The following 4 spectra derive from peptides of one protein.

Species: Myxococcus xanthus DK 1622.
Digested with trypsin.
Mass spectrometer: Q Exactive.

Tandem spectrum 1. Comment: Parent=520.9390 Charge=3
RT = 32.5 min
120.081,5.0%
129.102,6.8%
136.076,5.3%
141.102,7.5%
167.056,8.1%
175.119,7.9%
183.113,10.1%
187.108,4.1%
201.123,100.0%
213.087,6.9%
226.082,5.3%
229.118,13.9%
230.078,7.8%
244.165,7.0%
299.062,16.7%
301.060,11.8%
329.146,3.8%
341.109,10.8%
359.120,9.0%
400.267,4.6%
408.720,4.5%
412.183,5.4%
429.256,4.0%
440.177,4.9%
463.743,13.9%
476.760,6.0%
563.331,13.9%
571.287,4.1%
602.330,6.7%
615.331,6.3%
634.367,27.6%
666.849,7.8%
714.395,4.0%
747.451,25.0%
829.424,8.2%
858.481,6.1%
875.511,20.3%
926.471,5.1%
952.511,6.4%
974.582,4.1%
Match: DLENDVQLAYRPK (firm)
Ions assigned:
mz,ion
201.123,a(2)
634.367,y(5)
747.451,y(6)
875.511,y(7)
563.331,y(4)
229.118,b(2)
341.109,int. END-H2O
359.120,int. END
230.078,int. ND
666.849,y(11)^2
244.165,y(2)
129.102,y(1)-H2O
602.330,y(10)^2
858.481,y(7)-NH3
136.076,Y immonium
400.267,y(3)
974.582,y(8)
329.146,int. NDV

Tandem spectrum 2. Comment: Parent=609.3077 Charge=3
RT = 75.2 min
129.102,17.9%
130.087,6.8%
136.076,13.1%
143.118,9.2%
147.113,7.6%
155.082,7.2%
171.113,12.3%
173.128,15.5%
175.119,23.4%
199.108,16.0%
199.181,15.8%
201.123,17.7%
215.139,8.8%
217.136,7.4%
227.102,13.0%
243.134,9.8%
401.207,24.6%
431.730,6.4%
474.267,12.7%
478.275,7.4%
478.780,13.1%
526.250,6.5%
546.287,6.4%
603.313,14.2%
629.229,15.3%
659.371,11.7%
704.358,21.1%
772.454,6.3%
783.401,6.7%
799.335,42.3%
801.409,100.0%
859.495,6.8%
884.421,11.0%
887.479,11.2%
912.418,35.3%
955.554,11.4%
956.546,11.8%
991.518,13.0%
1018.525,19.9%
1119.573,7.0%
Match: HNDFDIGLIPTEGIER (firm)
Ions assigned:
mz,ion
801.409,y(7)
799.335,b(7)
912.418,b(8)
401.207,y(7)^2
175.119,y(1)
704.358,y(6)
199.108,int. PT
629.229,b(5)
603.313,y(5)
474.267,y(4)
171.113,int. IG
884.421,a(8)
243.134,int. IE
143.118,int. IG-CO
215.139,int. IE-CO
783.401,y(7)-H2O

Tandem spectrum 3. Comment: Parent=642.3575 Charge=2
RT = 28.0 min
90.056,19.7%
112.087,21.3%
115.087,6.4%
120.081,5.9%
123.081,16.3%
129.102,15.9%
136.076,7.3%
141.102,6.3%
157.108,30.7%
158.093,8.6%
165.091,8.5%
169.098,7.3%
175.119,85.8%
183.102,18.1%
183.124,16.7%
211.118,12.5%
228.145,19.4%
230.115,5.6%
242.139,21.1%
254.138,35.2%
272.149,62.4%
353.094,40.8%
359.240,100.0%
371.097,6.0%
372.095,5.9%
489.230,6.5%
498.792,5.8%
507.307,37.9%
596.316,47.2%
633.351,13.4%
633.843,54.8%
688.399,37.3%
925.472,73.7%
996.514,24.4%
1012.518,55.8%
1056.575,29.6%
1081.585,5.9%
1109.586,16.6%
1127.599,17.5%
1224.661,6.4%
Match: RAPVGDLTDAIR (firm)
Ions assigned:
mz,ion
359.240,y(3)
175.119,y(1)
925.472,b(9)
633.843,p-NH3^2
596.316,b(6)
688.399,y(6)
157.108,y(1)-H2O
1056.575,y(10)
996.514,b(10)
112.087,R-NH3 immonium
228.145,b(2)
1127.599,y(11)
1109.586,b(11)
633.351,p-H2O^2
211.118,b(2)-NH3
158.093,y(1)-NH3
169.098,int. AP
141.102,int. AP-CO

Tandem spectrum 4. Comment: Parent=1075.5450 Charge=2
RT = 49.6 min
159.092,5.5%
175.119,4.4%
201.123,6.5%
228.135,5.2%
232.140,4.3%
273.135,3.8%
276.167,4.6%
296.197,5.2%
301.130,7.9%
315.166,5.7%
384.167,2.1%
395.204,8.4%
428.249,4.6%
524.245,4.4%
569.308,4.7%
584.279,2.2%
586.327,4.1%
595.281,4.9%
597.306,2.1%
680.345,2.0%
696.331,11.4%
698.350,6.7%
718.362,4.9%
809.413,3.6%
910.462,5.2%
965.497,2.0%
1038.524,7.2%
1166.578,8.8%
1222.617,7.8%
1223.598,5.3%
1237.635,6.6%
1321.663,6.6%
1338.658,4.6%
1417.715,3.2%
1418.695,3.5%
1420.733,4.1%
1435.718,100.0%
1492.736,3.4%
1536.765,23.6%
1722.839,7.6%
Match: LSLNWTPTAQQTITAEYGR (firm)
Ions assigned:
mz,ion
1435.718,y(13)
1536.765,y(14)
696.331,y(6)
1166.578,y(10)
395.204,y(3)
301.130,int. NW
1222.617,b(11)-H2O
1722.839,y(15)
1038.524,y(9)
698.350,b(6)-NH3
201.123,b(2)
315.166,int. SLN
159.092,W immonium
1223.598,b(11)-NH3
910.462,y(8)
228.135,int. LN
296.197,b(3)-H2O
718.362,y(13)^2
595.281,y(5)
1338.658,y(12)
428.249,b(4)
175.119,y(1)
524.245,y(4)
232.140,y(2)
273.135,int. NW-CO
809.413,y(7)
1418.695,y(13)-NH3
1417.715,y(13)-H2O
597.306,b(5)-NH3

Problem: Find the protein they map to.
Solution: TonB-dependent receptor (MXAN_6911, Q1CX48).

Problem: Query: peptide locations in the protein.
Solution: RAPVGDLTDAIR (68-79), HNDFDIGLIPTEGIER (124-139), LSLNWTPTAQQTITAEYGR (264-282), DLENDVQLAYRPK (563-575).

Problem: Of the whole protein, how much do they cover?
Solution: Residues covered: 60; residues in the protein: 664; coverage: 9%.